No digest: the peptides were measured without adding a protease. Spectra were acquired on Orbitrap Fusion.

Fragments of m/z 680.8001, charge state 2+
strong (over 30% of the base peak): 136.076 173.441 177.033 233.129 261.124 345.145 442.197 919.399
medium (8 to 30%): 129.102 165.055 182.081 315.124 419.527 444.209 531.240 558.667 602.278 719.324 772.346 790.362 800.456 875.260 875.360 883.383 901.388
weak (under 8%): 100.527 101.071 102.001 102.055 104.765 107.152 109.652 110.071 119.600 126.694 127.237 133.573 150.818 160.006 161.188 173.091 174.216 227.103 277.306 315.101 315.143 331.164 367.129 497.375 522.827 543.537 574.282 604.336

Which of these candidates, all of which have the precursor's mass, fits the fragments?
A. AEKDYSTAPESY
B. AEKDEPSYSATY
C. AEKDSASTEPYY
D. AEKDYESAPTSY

The answer is C. Count the b and y ions that match: 2 for A, 2 for B, 8 for C and 2 for D.

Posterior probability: 99%
Fragment ions:
182.081,y1
345.145,y2
442.197,y3
444.209,b4
531.240,b5
602.278,b6
790.362,b8
919.399,b9
772.346,b8-H2O
901.388,b9-H2O
173.091,a2
574.282,a6
331.164,internal KDS
102.055,imm. E
136.076,imm. Y